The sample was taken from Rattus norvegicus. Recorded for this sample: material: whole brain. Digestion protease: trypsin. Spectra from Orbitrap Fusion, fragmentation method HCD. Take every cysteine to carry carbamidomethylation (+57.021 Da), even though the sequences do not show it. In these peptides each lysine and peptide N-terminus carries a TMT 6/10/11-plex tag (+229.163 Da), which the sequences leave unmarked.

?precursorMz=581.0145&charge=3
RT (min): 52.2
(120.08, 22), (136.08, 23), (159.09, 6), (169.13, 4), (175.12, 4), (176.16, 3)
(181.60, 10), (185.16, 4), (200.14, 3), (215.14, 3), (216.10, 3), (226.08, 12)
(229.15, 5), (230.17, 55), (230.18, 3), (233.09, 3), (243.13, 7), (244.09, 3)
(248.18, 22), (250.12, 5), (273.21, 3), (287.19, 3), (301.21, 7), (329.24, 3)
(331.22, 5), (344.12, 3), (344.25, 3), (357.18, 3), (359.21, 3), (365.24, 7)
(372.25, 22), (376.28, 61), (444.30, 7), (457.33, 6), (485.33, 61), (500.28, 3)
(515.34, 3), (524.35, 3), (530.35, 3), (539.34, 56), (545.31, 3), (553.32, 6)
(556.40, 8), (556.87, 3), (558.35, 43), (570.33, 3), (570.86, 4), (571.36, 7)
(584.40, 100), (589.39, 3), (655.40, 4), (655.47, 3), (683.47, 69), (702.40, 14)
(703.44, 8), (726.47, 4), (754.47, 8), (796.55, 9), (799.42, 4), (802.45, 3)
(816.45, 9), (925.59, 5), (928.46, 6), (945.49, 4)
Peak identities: 376.28 (y1); 539.34 (y2); 702.40 (y3); 816.45 (y4); 945.49 (y5); 301.21 (b1); 372.25 (b2); 485.33 (b3); 584.40 (b4); 683.47 (b5); 796.55 (b6); 925.59 (b7); 799.42 (y4-NH3); 928.46 (y5-NH3); 273.21 (a1); 344.25 (a2); 457.33 (a3); 556.40 (a4); 655.47 (a5); 215.14 (int(LE-CO)); 216.10 (int(EN-CO)); 226.08 (int(EN-H2O)); 243.13 (int(LE)); 244.09 (int(EN)); 357.18 (int(LEN)); 136.08 (immonium Y); 230.17 (tag ion)
Candidate: AALVVLENYYK [very high, 99%]
Modified residues: only the fixed ones
Theoretical neutral mass: 1740.0228 Da
Share of listed intensity explained: 70%
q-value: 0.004
Source protein: Vang-like protein (Vangl1, A0A8I5ZRZ0)
Taxon: Rattus norvegicus
Precursor neutral mass: 1740.022 Da
Residues whose order the peaks leave open: none